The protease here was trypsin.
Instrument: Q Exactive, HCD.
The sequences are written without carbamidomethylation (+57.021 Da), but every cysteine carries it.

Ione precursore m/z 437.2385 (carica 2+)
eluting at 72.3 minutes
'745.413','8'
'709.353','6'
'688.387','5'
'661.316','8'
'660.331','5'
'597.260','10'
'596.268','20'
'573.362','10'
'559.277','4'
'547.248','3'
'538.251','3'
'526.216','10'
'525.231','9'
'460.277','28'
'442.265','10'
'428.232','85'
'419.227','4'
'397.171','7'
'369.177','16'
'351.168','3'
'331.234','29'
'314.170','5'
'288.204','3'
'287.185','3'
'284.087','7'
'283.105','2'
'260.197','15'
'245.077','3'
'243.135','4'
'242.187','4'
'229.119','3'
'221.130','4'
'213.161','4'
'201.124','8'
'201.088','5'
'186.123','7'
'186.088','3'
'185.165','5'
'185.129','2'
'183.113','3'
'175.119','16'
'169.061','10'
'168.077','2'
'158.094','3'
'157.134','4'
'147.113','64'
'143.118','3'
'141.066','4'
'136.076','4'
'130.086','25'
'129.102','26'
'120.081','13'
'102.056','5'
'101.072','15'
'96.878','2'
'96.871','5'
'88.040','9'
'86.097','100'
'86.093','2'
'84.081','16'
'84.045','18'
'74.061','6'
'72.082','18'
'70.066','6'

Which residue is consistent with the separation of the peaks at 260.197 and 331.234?
Gap of 71.037 observed, consistent with residue mass 71.037 for alanine (A).

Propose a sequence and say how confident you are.
QGDLEAIK
How sure: confident, 99%
Not ruled out: -

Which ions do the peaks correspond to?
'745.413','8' [y(7)]
'709.353','6' [b(7)-H2O]
'688.387','5' [y(6)]
'661.316','8' [?]
'660.331','5' [?]
'597.260','10' [?]
'596.268','20' [b(6)-H2O]
'573.362','10' [y(5)]
'559.277','4' [?]
'547.248','3' [?]
'538.251','3' [?]
'526.216','10' [b(5)-NH3]
'525.231','9' [b(5)-H2O]
'460.277','28' [y(4)]
'442.265','10' [y(4)-H2O]
'428.232','85' [precursor-H2O^2]
'419.227','4' [?]
'397.171','7' [b(4)-NH3]
'369.177','16' [?]
'351.168','3' [?]
'331.234','29' [y(3)]
'314.170','5' [int(LEA)]
'288.204','3' [?]
'287.185','3' [y(5)^2]
'284.087','7' [b(3)-NH3]
'283.105','2' [b(3)-H2O]
'260.197','15' [y(2)]
'245.077','3' [?]
'243.135','4' [int(LE)]
'242.187','4' [y(2)-H2O]
'229.119','3' [int(DL)]
'221.130','4' [?]
'213.161','4' [?]
'201.124','8' [int(DL-CO)]
'201.088','5' [int(EA)]
'186.123','7' [?]
'186.088','3' [b(2)]
'185.165','5' [?]
'185.129','2' [int(AI)]
'183.113','3' [?]
'175.119','16' [?]
'169.061','10' [b(2)-NH3]
'168.077','2' [b(2)-H2O]
'158.094','3' [a(2)]
'157.134','4' [int(AI-CO)]
'147.113','64' [y(1)]
'143.118','3' [?]
'141.066','4' [?]
'136.076','4' [?]
'130.086','25' [y(1)-NH3]
'129.102','26' [y(1)-H2O]
'120.081','13' [?]
'102.056','5' [E immonium]
'101.072','15' [a(1)]
'96.878','2' [?]
'96.871','5' [?]
'88.040','9' [D immonium]
'86.097','100' [L/I immonium]
'86.093','2' [?]
'84.081','16' [K-NH3 immonium]
'84.045','18' [E-H2O immonium]
'74.061','6' [?]
'72.082','18' [?]
'70.066','6' [?]